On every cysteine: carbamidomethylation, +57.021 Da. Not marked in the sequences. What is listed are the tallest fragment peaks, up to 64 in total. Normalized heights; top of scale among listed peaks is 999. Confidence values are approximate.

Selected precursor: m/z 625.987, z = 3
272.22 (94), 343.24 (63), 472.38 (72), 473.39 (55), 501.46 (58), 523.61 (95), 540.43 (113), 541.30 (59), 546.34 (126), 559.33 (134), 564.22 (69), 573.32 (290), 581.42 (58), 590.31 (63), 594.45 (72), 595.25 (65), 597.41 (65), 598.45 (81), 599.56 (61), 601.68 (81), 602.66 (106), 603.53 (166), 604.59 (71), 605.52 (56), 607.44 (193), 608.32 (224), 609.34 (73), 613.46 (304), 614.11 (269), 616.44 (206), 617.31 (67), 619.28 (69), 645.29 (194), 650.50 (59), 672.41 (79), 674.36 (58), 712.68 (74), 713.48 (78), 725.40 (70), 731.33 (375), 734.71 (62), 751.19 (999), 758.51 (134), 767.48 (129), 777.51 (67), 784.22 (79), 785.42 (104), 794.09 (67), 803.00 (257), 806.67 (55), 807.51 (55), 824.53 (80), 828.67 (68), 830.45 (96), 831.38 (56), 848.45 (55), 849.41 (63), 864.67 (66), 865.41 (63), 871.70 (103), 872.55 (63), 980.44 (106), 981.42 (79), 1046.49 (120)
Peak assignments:
ion	m/z
y3 +APR	343.24
y4 +E	472.38
y6 +DS	674.36
y7 +G	731.33
y8 +V	830.45
y10++ +NF	546.34
b7	672.41
b8 +L	785.42
b10 +NF	1046.49
b11++ +V	573.32
b15-H2O++	758.51
y2 or b3	272.22
y5 or b6	559.33
b8-H2O or b15++	767.48
y15++ or b16++	803.00
y8 isotope	831.38
Hits:
1. ISADTALLNFVGDSEAPR	high, 99%
Mods: none
Chemical formula: C81H130N22O29
Monoisotopic mass: 1874.9374 Da
Matched intensity: 29%
Bonds covered: 7 of 17
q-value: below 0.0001
Precursor neutral mass: 1874.939 Da
Stretches of unproven order: I1-L7, N9-F10, D13-S14, A16-R18

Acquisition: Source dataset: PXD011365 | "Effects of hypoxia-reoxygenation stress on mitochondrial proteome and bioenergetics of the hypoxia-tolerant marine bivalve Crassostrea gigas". Source organism: Magallana gigas. Experimental condition: material: gill mitochondria; extract: phosphoprotein-enriched mitochondrial proteins. Cleaved with trypsin. Expect fragment mass errors of up to 0.5 m/z.